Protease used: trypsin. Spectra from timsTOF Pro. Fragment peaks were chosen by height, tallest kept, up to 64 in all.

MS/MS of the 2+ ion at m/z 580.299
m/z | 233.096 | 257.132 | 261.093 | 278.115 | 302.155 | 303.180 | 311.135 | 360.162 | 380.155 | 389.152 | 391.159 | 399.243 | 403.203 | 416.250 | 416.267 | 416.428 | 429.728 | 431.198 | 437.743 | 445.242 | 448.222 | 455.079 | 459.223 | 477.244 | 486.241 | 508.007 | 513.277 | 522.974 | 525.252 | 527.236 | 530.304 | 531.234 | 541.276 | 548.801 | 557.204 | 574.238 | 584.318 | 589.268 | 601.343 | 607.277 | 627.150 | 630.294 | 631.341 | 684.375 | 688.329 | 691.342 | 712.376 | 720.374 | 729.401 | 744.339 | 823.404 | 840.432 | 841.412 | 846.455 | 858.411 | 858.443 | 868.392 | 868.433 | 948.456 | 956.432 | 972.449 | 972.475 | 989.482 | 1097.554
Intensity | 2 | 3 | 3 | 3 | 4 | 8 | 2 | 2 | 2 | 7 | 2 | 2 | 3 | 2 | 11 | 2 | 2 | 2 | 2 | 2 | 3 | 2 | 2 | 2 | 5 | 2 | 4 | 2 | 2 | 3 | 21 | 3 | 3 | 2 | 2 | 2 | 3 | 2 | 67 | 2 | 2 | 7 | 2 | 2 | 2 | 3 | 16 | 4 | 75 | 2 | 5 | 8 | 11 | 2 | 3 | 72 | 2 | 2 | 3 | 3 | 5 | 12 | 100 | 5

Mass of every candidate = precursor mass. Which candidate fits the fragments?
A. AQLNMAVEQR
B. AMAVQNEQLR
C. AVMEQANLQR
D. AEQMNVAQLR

Answer: C
Tally of matched b and y ions: 1 for A, 2 for B, 12 for C and 3 for D.

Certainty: very strong
Peaks accounted for: 233.096 is int. ME-CO, 261.093 is int. ME, 302.155 is b3, 303.180 is y2, 360.162 is int. VME, 389.152 is int. MEQ, 399.243 is y3-NH3, 403.203 is a4, 416.267 is y3, 429.728 is y7^2, 431.198 is b4, 486.241 is y8-H2O^2, 513.277 is y4-NH3, 530.304 is y4, 584.318 is y5-NH3, 601.343 is y5, 630.294 is b6, 712.376 is y6-NH3, 729.401 is y6, 744.339 is b7, 840.432 is y7-H2O, 841.412 is y7-NH3, 858.443 is y7, 972.449 is y8-NH3, 989.482 is y8